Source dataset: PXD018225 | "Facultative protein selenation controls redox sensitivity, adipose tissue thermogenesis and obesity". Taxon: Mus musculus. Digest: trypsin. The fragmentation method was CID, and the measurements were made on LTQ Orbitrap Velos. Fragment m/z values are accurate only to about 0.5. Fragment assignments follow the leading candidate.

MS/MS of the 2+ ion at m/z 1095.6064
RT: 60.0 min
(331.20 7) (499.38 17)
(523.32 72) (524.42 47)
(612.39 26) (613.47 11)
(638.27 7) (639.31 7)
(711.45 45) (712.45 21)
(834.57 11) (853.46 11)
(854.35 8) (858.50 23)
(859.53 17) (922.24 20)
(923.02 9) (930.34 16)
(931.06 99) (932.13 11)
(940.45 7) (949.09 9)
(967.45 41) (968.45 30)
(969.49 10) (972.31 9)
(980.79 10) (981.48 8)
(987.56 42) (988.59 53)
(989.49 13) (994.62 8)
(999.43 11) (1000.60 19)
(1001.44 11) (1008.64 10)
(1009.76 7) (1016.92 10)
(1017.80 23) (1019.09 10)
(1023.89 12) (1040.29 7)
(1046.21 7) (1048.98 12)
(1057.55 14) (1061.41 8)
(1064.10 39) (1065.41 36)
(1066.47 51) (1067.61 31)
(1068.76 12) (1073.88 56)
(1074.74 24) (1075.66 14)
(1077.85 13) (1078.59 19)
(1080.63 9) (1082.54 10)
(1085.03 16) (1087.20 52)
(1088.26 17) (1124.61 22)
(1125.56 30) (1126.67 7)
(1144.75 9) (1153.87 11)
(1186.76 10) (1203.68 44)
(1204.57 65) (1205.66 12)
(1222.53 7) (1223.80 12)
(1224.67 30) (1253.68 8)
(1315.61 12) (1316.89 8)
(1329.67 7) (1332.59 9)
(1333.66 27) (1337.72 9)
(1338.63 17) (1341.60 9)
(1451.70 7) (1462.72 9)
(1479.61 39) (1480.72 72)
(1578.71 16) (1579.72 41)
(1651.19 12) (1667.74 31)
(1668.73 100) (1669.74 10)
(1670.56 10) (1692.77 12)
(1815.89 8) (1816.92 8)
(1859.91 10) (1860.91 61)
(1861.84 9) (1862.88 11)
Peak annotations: 523.32 is y2, 638.27 is y3, 853.46 is y5, 967.45 is y6, 1066.47 is y7, 1203.68 is y8, 1332.59 is y9, 1479.61 is y10, 1578.71 is y11, 1859.91 is y14, 331.20 is b1, 499.38 is b3, 612.39 is b4, 711.45 is b5, 858.50 is b6, 987.56 is b7, 1124.61 is b8, 1223.80 is b9, 1337.72 is b10, 1451.70 is b11, 1667.74 is b13, 834.57 is b13^2, 1315.61 is y9-NH3, 1462.72 is y10-NH3, 613.47 is b4 iso1, 712.45 is b5 iso1, 968.45 is y6 iso1, 1067.61 is y7 iso1
Suggested sequence: [+229.1629]-TPALVFEHVNNTDFK[+229.1629]
Reliability: near certain, 99%
Calculated mass: 2189.1886 Da | Mass error: +4.4 ppm | Matched intensity: 31% | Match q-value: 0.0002 | Source protein: Casein kinase II subunit alpha (Csnk2a1, Q60737) | Species: Mus musculus | Stretches of unproven order: P2-A3, F14-K15